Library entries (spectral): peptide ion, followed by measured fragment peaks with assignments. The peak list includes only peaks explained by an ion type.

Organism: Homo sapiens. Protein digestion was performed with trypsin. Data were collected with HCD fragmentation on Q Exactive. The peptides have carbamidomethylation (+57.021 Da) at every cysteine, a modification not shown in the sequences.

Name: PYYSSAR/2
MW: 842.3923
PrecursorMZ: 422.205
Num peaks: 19
136.077 17 immonium Y
158.093 4 y1-NH3
175.120 12 y1
229.132 3 y2-NH3
233.130 67 a2
246.156 1 y2
261.125 19 b2
299.141 2 YY-CO internal
316.164 4 y3-NH3
327.135 1 YY internal
333.190 5 y3
403.198 4 y4-NH3
420.222 24 y4
424.189 2 b3
565.278 5 y5-H2O
566.262 5 y5-NH3
583.287 100 y5
728.335 3 y6-H2O
746.351 90 y6
Estimated confidence: very high, 99%